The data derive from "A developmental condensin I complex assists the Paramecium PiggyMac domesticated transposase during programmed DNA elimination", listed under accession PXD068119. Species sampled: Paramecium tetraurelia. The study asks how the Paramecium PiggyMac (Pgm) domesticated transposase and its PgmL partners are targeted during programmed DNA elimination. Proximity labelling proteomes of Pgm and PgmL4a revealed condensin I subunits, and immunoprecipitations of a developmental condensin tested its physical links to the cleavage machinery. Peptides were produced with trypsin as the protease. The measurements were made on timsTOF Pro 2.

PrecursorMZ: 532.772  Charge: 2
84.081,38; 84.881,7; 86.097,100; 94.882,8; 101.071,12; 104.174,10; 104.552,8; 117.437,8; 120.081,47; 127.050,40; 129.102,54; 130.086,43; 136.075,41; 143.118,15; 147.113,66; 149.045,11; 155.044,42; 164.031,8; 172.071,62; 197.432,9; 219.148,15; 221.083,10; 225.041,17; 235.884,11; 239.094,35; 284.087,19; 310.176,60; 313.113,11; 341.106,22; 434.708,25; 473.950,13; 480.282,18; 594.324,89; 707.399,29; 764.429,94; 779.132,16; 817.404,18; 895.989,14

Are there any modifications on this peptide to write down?
Nope.

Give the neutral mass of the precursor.
With 1.00728 as the proton mass, (m/z − 1.00728) × 2 = 1063.529 Da.

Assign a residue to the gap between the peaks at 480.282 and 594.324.
Observed difference: 114.042. Matching residue: asparagine (N). Residue mass: 114.043.

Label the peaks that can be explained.
147.113 = y1 +K, 310.176 = y2 +Y, 480.282 = y4 +GL, 594.324 = y5 +N, 764.429 = y7 +GI, 172.071 = b2 +GN, 129.102 = y1-H2O, 130.086 = y1-NH3, 155.044 = b2-NH3, 284.087 = b3-NH3, 341.106 = b4-NH3, 84.081 = imm. K-NH3, 86.097 = imm. L/I, 136.075 = imm. Y

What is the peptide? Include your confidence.
GNEGINGLYK
Probability correct: 99%

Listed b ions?
b2.

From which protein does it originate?
Uncharacterized protein (GSPATT00024660001, A0E9G2), residues 157 to 166; the same sequence is also encoded elsewhere (other genes: 1).

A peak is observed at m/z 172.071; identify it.
That peak, m/z 172.071, is b2: the first 2 residues (GN), charge 1+.